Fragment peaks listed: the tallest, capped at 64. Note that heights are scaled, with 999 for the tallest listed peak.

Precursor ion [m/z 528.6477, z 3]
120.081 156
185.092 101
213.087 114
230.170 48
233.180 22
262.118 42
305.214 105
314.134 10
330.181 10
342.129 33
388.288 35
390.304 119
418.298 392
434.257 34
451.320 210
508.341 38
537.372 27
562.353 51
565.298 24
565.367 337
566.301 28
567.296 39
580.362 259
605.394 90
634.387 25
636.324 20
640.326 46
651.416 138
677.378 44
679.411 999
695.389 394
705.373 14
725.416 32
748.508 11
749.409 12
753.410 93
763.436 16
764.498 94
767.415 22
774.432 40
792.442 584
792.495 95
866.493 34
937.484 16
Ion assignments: y1 451.320; y2 580.362; y3 695.389; y4 792.442; b1 418.298; b2 565.367; b3 679.411; b4 792.495; y2-18 562.353; y3-18 677.378; y4-18 774.432; a1 390.304; a2 537.372; a3 651.416; a4 764.498; PD-28 internal 185.092; PD internal 213.087; FN internal 262.118; PDE internal 342.129; immonium F 120.081; tag ion 305.214
Best match: (tmtpro)-IFNIPDEK(tmtpro)
Conf.: 0.99
Theoretical neutral mass: 1582.9216 Da
Error: -0.2 ppm
Matched intensity: 86%
Bond coverage: 7 of 7
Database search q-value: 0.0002
Protein: Ubiquitin carboxyl-terminal hydrolase 15 (Usp15, Q9R085)
Species: Rattus norvegicus
Order taken from the database: none

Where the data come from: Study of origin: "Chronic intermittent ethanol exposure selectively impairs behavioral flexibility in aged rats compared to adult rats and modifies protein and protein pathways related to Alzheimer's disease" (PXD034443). Species: Rattus norvegicus. Recorded for this sample: material: hippocampus; time: young adult (8 weeks old at start); tmt mix: ethanol gavage and water gavage rats; fraction: 10. Digestion enzyme: trypsin. Tandem mass spectra were obtained on Q Exactive HF.